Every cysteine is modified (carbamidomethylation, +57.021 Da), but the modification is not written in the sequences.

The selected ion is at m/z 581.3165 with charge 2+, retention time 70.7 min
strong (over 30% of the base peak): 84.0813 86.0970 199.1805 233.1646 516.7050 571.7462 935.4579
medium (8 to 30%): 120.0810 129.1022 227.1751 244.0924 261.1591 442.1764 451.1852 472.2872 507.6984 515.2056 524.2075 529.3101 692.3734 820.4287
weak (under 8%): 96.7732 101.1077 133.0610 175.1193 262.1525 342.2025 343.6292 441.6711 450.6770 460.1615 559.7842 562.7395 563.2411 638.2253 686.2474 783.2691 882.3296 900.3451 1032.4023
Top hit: LIDQYGPISR (99%)
PTMs: none; Calculated monoisotopic mass: 1160.6190 Da; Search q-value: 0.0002; Stretches of unproven order: P7-I8
Fragment assignments: Imm-L/I 86.0970, y1 175.1193, a2 199.1805, b2 227.1751, internal-DQ 244.0924, y2 262.1525, b3 342.2025, y4 472.2872, y5 529.3101, y6 692.3734, y7 820.4287, y8 935.4579

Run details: The study's record names Escherichia coli and Bacillus subtilis subsp. subtilis 6051-HGW. The sample: strain: K12; material: cells; medium: M9 minimal medium with glucose; treatment: glucose-2-13C labeling; dose: 0% 13C2 glucose (natural abundance). The digesting enzyme was trypsin. Instrument: Q Exactive Plus, HCD.